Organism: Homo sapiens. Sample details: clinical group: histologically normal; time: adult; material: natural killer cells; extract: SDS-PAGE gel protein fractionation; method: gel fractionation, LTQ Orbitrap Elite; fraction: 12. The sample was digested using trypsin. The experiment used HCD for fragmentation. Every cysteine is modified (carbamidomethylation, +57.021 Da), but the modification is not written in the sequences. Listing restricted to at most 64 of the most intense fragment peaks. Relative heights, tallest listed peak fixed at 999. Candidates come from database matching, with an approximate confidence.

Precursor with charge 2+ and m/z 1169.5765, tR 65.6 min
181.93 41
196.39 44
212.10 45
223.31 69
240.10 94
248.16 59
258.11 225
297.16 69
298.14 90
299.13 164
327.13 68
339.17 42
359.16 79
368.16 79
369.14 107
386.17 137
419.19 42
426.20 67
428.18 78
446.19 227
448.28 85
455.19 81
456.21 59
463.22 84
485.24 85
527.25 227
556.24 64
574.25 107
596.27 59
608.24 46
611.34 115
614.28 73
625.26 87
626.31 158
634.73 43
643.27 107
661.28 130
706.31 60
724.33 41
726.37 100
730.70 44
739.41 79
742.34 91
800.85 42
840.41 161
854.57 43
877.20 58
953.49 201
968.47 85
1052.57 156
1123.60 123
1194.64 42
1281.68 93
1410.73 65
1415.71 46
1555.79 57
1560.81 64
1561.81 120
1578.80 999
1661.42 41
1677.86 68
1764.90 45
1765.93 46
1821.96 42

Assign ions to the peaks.
m/z 248.16: y2 +TK
m/z 448.28: y4 +SL
m/z 611.34: y5 +Y
m/z 726.37: y6 +D
m/z 840.41: y7 +N
m/z 953.49: y8 +L
m/z 1052.57: y9 +V
m/z 1123.60: y10 +A
m/z 1194.64: y11 +A
m/z 1281.68: y12 +S
m/z 1410.73: y13 +E
m/z 1578.80: y15 +PA
m/z 1677.86: y16 +V
m/z 1764.90: y17 +S
m/z 446.19: b4
m/z 574.25: b5 +Q
m/z 661.28: b6 +S
m/z 1560.81: y15-H2O
m/z 299.13: b3-H2O
m/z 428.18: b4-H2O
m/z 556.24: b5-H2O
m/z 643.27: b6-H2O
m/z 742.34: b7-H2O
m/z 240.10: internal-QE-H2O
m/z 258.11: internal-QE
m/z 298.14: internal-PAE
m/z 359.16: internal-TQE
m/z 368.16: internal-QEQ-H2O
m/z 386.17: internal-QEQ
m/z 456.21: internal-PAESA
m/z 527.25: internal-PAESAA
m/z 1561.81: y15-H2O iso1

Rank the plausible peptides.
STQEQSVPAESAAVLNDYSLTK, probability 99%

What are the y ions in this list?
y2, y4, y5, y6, y7, y8, y9, y10, y11, y12, y13, y15, y16 and y17.

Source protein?
Zinc finger protein Aiolos (IKZF3, Q9UKT9), residues 12 to 33.

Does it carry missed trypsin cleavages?
None present.